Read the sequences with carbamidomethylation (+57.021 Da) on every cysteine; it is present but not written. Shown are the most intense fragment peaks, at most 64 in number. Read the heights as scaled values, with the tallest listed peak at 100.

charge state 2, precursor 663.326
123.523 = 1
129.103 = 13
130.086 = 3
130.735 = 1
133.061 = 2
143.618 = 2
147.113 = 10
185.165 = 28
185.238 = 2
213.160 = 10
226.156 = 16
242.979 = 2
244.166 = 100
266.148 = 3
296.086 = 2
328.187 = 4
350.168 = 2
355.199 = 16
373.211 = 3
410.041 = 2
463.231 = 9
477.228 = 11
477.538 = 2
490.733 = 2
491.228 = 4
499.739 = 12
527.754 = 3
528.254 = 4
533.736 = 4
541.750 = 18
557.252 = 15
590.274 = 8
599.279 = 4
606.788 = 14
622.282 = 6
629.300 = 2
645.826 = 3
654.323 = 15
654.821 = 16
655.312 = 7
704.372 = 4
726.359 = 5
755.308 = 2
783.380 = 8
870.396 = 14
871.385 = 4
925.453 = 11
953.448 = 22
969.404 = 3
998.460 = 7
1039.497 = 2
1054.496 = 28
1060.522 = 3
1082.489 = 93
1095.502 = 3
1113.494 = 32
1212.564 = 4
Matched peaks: none made
Leading candidate: unassigned

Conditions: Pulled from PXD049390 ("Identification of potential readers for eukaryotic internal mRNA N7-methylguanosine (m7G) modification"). Sample organism: Homo sapiens. Sample details: strain: HepG2; material: cell lysate; extract: biotinylated RNA probe streptavidin pull-down; fraction: gel band 03. Proteins were digested with trypsin. MS instrument: Orbitrap Fusion Lumos.